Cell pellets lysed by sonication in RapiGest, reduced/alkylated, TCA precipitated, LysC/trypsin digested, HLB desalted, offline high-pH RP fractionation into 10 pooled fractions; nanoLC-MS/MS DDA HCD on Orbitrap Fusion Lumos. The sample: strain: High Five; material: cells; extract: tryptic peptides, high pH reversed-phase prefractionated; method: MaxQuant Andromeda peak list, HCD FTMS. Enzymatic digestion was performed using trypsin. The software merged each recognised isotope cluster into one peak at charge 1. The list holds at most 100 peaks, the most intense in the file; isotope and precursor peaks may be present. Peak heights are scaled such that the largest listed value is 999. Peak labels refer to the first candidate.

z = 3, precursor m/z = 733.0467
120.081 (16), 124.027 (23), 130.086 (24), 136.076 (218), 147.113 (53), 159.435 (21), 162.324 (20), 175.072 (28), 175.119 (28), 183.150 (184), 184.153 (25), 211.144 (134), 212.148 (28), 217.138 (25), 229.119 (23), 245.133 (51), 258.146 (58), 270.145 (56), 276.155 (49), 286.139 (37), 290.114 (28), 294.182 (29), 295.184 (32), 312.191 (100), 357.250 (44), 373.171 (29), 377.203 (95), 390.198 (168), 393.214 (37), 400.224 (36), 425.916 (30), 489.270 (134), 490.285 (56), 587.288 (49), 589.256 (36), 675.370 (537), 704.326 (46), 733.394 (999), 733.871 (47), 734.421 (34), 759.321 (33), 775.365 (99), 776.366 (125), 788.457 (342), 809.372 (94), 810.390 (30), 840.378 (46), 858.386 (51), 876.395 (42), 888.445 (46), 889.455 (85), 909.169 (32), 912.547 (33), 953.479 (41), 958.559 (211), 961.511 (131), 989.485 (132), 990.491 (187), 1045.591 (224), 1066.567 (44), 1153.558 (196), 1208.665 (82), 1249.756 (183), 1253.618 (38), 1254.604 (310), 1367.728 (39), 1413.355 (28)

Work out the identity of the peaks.
  147.113 y1 +K
  276.155 y2 +E
  377.203 y3 +T
  490.285 y4 +L
  675.370 y6 +GQ
  788.457 y7 +I
  958.559 y9 +GL
  1045.591 y10 +S
  1208.665 y11 +Y
  175.072 b2 +SS
  589.256 b6
  876.395 b9 +TSV
  989.485 b10 +L
  130.086 y1-17
  258.146 y2-18
  889.455 y17-17^2
  270.145 b3-18
  759.321 b8-18
  858.386 b9-18
  229.119 internal LD
  136.076 Imm-Y

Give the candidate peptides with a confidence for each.
SSLDN(deam)ATSVLYSGLIGQLTEK, 95%